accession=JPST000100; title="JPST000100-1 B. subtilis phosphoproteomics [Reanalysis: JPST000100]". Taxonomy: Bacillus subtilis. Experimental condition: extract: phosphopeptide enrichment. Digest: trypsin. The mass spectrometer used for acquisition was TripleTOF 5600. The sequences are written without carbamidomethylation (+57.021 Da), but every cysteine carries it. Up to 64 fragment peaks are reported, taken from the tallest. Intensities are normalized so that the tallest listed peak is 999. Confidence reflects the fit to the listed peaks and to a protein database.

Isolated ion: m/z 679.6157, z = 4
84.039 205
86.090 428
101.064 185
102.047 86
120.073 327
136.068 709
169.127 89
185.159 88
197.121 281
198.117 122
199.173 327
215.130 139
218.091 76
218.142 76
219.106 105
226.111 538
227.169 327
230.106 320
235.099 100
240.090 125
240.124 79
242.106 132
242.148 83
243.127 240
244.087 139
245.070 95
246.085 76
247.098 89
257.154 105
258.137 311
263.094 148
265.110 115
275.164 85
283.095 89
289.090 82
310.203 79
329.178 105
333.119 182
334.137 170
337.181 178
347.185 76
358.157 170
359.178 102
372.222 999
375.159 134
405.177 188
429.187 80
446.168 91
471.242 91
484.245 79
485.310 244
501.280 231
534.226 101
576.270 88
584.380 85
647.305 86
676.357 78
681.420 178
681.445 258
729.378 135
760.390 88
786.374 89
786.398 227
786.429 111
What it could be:
#1 ILLEDFAAVYTQLEQGNEPVLPQK	60%
#2 something else	40%
Neutral mass: 2714.434 Da
Fragment matches:
372.22 → y3
485.31 → y4
681.42 → y6
584.38 → y5
676.36 → y12++